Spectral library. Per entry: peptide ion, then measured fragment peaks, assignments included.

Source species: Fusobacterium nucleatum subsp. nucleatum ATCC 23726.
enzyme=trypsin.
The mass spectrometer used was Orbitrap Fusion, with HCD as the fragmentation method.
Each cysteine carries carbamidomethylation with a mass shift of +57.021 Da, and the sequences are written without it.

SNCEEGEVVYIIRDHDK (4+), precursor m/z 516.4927
167.082 16
171.149 38
173.450 39
185.092 16
185.165 36
187.072 34
187.144 34
197.129 26
199.144 19
201.123 19
202.083 27 b2
204.134 25
215.139 57
229.118 16
233.095 15
235.145 44
243.134 39
249.160 46
253.094 16
262.140 41 y2
263.140 26
277.156 15
284.172 24
286.141 15 GEV internal
290.081 26
317.219 28
362.114 25 b3
371.193 15
383.121 13
399.199 27 y3
400.147 19
419.124 16 CEE internal
439.747 15 y7-H2O 2+
448.752 29 y7 2+
491.156 20 b4
521.278 30 y8-H2O 2+
530.284 100 y8 2+
556.307 17
570.813 15 y9-H2O 2+
574.321 43
579.818 69 y9 2+
625.367 17
629.352 36 y10 2+
637.307 16
661.369 33
670.328 22 y5
687.407 23
688.334 17
688.393 20
689.392 35
750.391 17
760.440 19
768.403 16
772.432 18
783.412 61 y6
788.458 30
790.417 16
798.428 15
820.366 16
896.496 46 y7
913.454 48
931.465 28
1012.524 19
1059.558 83 y8
ID confidence: high, 99%

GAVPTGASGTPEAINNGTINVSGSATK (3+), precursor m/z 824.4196
171.113 11
173.455 18
175.119 10
183.113 14
199.108 26
199.180 11
215.139 10
227.103 34
228.135 33 b3
229.093 13
244.166 11
248.161 24 y2
256.129 12 PTG internal
258.145 18
272.107 43
276.156 27
290.117 23
298.140 32 PEA internal
298.213 13
299.172 15 AIN internal
319.198 14 y3
327.167 24 PTGA internal
341.219 59
389.240 26
399.686 11
406.230 14 y4
409.191 31
411.225 12 PEAI internal
412.256 10
414.199 12 PTGAS internal
435.203 11
437.186 62
455.226 11
463.252 29 y5
465.210 10
522.275 14
536.247 10
536.308 17
550.282 100 y6
554.257 65
572.269 33
649.352 31 y7
667.349 12
743.372 14
763.395 92 y8
780.355 18
781.378 11 b10-H2O
798.365 25
799.384 12
807.412 10
814.405 10
851.391 25
869.402 36
876.480 51 y9
906.493 21
929.452 15
977.528 22 y10
982.484 14
1034.548 50 y11
1096.528 19 b13
1148.591 27 y12
1200.593 12
1245.611 19 y13-NH3
1262.633 32 y13
ID confidence: high, 99%

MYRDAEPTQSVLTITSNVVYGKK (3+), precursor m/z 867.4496
187.144 87
192.102 16
197.129 11
200.140 12
201.124 14
202.083 15
215.139 29
228.135 12
230.078 19
233.165 11
234.145 33
237.124 20
258.146 12
261.160 10
276.156 14
343.162 15
345.157 55
347.230 28
373.152 100
396.189 10
492.225 48
494.298 17
495.295 35 y4
520.220 78
581.255 33 b10-H2O 2+
590.259 17 b10 2+
591.277 19
594.363 15 y5
633.306 12
678.382 15
704.363 10
766.320 80 b6
791.463 13
834.397 18
849.436 13
851.432 12
894.504 23 y8
946.410 10 b8-H2O
963.439 12
964.424 24 b8
966.456 13
995.553 57 y9
1034.477 34
1036.006 14
1037.500 35
1077.553 18
1092.479 16 b9
1108.636 22 y10
1133.544 20
1138.545 11
1161.500 28 b10-H2O
1178.573 11
1179.519 19 b10
1206.596 14
1209.684 39 y11
1230.535 11
1231.538 11
1250.585 22 a11
1260.693 13
1278.581 20 b11
1291.611 12
1301.607 30
1322.770 23 y12
1392.661 16
ID confidence: high, 99%

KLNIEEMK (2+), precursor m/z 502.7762
101.107 5 a1
102.055 21 Imm-E
104.053 9 Imm-M
110.071 4
129.102 100 y1-H2O
130.086 24 y1-NH3
141.066 4
147.113 48 y1
169.061 10
173.092 5
175.119 7
187.072 6
197.165 12
200.140 12
201.087 16
209.092 4
212.103 8
215.139 12
224.176 5 b2-H2O
226.119 10
228.135 25
240.098 6
241.082 11
242.187 6 b2
243.134 22
244.130 10
246.182 4
258.109 4
259.093 21
260.197 12
261.156 35
274.104 4
278.154 26 y2
312.120 5
330.130 7
339.203 9 b3-NH3
341.219 6 LNI internal
354.167 6 IEE-H2O internal
357.178 8 NIE internal
357.214 4
369.141 10
372.177 10 IEE internal
374.241 25
389.186 13 y3-H2O
407.197 9 y3
469.315 3 b4
480.173 4
484.314 10
486.220 12 NIEE internal
487.325 12
498.184 6
518.229 7 y4-H2O
536.240 13 y4
581.331 4 b5-NH3
598.357 7 b5
616.368 11
649.324 8 y5
679.354 3
709.390 3 b6-H2O
727.400 14 b6
745.411 6
746.340 4 y6-NH3
763.367 23 y6
876.452 18 y7
ID confidence: high, 99%